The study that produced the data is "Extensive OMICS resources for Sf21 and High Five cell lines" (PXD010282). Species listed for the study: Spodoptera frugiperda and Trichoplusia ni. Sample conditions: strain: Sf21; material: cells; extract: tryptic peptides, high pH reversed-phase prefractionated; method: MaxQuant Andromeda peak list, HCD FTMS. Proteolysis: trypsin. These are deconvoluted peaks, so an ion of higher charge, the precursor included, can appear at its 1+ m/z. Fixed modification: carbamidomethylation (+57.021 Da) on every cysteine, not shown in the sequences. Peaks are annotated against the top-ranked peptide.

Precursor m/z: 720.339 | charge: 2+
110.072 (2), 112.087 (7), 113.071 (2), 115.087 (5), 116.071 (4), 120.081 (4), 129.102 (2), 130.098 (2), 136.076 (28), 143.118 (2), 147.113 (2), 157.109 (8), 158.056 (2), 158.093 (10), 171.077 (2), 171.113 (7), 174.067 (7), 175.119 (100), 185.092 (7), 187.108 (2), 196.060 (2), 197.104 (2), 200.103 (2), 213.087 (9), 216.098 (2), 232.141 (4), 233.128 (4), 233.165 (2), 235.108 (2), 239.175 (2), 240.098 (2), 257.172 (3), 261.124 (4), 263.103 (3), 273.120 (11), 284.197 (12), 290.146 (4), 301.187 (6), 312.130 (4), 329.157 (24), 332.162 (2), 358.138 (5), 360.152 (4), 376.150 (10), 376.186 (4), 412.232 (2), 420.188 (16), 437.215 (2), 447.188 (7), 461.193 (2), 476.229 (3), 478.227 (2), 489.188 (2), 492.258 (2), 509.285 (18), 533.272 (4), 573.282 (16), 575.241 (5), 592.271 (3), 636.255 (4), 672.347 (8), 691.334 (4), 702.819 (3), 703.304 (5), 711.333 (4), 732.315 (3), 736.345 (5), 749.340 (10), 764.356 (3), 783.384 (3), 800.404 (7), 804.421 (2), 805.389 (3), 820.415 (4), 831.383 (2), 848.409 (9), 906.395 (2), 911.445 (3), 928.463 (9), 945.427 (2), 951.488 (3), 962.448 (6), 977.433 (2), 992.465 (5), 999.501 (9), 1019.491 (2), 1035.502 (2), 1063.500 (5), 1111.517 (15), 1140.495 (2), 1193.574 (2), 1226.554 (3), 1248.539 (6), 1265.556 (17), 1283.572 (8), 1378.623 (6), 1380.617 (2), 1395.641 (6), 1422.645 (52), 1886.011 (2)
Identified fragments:
175.12,y1
329.16,b3
1265.56,b11
1111.52,y9
273.12,y2-NH3
158.09,y1-NH3
749.34,b6
848.41,b7
1283.57,y11
157.11,y1-H2O
112.09,R-NH3 immonium
1248.54,b11-NH3
962.45,b8
575.24,y5-NH3
1063.50,b9
820.42,a7
312.13,b3-NH3
120.08,F immonium
691.33,y6
711.33,parent-H2O^2
290.15,y2
360.15,y3-NH3
636.26,b5
592.27,y5
732.32,b6-NH3
1226.55,y10
951.49,y8
216.10,internal NT
804.42,y7
831.38,b7-NH3
478.23,y4
489.19,b4
197.10,b2-NH3
1035.50,a9
945.43,b8-NH3
461.19,a4
Candidate: RGDCFLVNTSDR
Estimated probability: 99%
Other contenders: none
Monoisotopic mass: 1438.6623 Da; Bond coverage: 11 of 11; Measured neutral mass: 1438.663 Da; Order not fixed by the main ion series: none